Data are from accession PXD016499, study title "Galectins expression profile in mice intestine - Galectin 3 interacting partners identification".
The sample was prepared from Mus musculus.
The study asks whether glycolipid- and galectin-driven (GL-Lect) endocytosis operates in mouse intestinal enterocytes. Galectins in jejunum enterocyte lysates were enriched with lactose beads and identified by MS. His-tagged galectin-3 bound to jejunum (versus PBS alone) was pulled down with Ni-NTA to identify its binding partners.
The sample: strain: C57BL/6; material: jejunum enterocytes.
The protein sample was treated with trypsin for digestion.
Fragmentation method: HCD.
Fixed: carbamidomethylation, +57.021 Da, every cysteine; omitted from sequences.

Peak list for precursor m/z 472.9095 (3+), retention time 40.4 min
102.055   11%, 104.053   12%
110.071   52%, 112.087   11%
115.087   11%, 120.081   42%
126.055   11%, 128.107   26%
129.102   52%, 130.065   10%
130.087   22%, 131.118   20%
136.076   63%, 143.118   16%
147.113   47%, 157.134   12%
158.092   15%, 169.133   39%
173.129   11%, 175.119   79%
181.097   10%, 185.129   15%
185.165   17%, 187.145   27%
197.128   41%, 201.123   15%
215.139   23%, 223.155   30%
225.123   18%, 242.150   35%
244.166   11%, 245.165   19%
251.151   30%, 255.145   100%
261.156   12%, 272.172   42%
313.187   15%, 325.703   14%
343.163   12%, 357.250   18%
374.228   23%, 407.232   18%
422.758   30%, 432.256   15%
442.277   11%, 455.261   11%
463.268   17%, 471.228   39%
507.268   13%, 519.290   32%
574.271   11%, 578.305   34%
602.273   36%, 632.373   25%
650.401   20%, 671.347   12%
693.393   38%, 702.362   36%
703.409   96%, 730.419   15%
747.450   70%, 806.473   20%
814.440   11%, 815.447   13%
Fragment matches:
- 147.113: y_1 +K
- 357.250: y_3 +PL
- 702.362: y_6 +SEE
- 815.447: y_7 +L
- 471.228: b_5
- 602.273: b_6 +M
- 129.102: y_1-H2O
- 130.087: y_1-NH3
- 574.271: a_6
- 102.055: immonium E
- 104.053: immonium M
- 112.087: immonium R-NH3
Candidate: RGAGEMLSEEPLK
Match probability: 90%
Close rivals: none found
Mods: none | Elemental formula: C59H101N17O21S | Explained intensity: 18% | Bond coverage: 5 of 12 | Observed mass: 1415.707 Da